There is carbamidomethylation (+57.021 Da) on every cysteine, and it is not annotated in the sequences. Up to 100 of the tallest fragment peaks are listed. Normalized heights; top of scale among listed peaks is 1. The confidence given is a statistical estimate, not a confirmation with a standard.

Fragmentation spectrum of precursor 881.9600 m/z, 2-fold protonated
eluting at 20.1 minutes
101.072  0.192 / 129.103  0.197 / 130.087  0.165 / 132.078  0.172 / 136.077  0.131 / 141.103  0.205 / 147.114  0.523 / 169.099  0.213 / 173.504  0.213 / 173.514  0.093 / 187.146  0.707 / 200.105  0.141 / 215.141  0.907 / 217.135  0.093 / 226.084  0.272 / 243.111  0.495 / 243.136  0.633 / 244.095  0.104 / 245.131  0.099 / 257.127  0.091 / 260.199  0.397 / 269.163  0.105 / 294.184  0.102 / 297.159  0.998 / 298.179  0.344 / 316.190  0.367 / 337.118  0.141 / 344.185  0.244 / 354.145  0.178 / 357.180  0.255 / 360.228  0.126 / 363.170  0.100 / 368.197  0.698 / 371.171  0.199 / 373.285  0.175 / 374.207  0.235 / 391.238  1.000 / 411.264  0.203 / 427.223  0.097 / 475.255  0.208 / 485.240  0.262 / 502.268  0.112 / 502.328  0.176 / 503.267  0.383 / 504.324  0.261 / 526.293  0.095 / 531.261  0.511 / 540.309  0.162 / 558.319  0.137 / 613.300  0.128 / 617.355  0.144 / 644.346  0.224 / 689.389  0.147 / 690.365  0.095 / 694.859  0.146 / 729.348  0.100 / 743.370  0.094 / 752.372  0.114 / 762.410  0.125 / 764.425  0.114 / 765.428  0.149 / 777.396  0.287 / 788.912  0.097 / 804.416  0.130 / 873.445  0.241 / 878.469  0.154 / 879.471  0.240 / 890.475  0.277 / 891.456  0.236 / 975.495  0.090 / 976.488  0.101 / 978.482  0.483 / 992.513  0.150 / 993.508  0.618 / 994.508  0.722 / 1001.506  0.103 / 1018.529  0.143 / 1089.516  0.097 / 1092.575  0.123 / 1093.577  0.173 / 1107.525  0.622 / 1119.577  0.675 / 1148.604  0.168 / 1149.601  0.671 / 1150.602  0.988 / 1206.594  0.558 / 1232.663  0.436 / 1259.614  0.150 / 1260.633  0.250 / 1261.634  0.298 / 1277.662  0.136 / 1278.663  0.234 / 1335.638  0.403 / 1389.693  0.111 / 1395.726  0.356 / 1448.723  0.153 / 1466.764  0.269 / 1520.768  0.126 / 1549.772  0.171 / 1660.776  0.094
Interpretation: PAQAYITQQEELPFK
Posterior probability: 99%
Chemical formula: C81H123N19O25 | Theoretical neutral mass: 1761.8938 Da | Precursor mass error: +6.6 ppm | Intensity explained: 33% | Taxon: Saccharomyces cerevisiae | Precursor neutral mass: 1761.905 Da
Peak identities:
391.238 y3
297.159 b3
368.197 b4
1119.577 y9
147.114 y1
531.261 b5
1232.663 y10
503.267 a5
1395.726 y11
890.475 y7
1466.764 y12
504.324 y4
374.207 y3-NH3
644.346 b6
169.099 b2
141.103 a2
129.103 y1-H2O
101.072 Q immonium
130.087 y1-NH3
1018.529 y8
136.077 Y immonium
762.410 y6
269.163 a3
1001.506 b9
294.184 y2
363.170 internal QAY
788.912 y13-H2O++

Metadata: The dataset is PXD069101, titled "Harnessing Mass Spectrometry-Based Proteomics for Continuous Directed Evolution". The biological source of the sample is Saccharomyces cerevisiae. Recorded for this sample: method: nano C18 LC, Orbitrap Fusion DDA, label-free. The digesting enzyme was trypsin. Fragmentation: HCD.